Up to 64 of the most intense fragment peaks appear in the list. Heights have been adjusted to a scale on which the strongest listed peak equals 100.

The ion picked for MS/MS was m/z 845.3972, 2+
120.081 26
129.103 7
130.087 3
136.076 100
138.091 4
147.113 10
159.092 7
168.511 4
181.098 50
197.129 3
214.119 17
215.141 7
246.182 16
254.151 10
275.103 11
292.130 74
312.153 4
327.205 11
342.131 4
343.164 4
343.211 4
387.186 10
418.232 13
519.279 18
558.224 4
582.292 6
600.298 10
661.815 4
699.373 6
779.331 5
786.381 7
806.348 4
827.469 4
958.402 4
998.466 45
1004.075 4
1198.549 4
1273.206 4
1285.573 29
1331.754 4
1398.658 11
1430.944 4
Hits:
- YQLSAEPDVMDFFK	very likely, 90%
Molecular formula: C78H112N16O24S | Precursor mass error: +2.5 ppm | Intensity explained: 59% | Protein match: Endoribonuclease YloC (yloC, O34441) | Position in protein: 99-112 | Protein's organism: Bacillus subtilis | Precursor neutral mass: 1688.780 Da | Order not shown by the fragments: Y1-Q2, A5-E6, P7-D8, V9-F13
Annotation: 120.081 [imm(F)] | 129.103 [y1-H2O] | 130.087 [y1-NH3] | 136.076 [imm(Y)] | 147.113 [y1] | 275.103 [b2-NH3] | 292.130 [b2] | 312.153 [int. PDV] | 342.131 [int. EPD] | 558.224 [int. PDVMD] | 786.381 [y6] | 998.466 [y8] | 1198.549 [y10] | 1285.573 [y11] | 1398.658 [y12]

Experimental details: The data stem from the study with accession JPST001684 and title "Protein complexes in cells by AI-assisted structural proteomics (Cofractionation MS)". Material from Bacillus subtilis subsp. subtilis str. 168 was analysed. Sample conditions: strain: 168. Digestion of the proteins employed trypsin. Spectra from Q Exactive.